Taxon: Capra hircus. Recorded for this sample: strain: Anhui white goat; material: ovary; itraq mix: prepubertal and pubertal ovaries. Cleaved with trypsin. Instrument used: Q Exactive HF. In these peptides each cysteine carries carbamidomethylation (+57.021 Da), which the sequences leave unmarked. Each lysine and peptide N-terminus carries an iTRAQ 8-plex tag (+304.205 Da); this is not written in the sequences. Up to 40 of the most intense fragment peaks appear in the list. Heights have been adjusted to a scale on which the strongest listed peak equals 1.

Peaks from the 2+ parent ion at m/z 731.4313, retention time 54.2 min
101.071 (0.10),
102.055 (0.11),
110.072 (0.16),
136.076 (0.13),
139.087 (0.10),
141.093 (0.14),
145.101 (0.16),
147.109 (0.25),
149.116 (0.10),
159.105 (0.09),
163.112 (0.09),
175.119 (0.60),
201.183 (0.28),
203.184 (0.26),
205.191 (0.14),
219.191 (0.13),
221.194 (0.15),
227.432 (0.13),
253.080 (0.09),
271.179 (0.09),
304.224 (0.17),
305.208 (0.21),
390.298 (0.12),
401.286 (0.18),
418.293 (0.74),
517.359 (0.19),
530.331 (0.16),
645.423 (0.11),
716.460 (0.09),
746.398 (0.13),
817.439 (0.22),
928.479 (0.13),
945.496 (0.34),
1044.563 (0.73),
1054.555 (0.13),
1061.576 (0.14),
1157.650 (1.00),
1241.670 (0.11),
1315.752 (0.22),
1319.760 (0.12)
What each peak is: 101.071 [immonium Q], 102.055 [immonium E], 175.119 [y1], 271.179 [y2-17], 390.298 [a1], 401.286 [y3], 418.293 [b1], 517.359 [b2], 530.331 [y4], 645.423 [b3], 716.460 [b4], 746.398 [y6], 817.439 [y7], 928.479 [y8-17], 945.496 [y8], 1044.563 [y9], 1061.576 [b7]
Possible peptides:
  LVQASEELLR - 99%
Modifications: only the fixed ones; Elemental formula: C57[13C]7H112N17[15N]O20; Calculated monoisotopic mass: 1460.8505 Da; Bonds covered: 7 of 9; Protein match: Nucleoside diphosphate kinase (NME3, A0A452FGI6); Protein positions: 57-66; Taxon: Capra hircus; Order taken from the database: S5-E6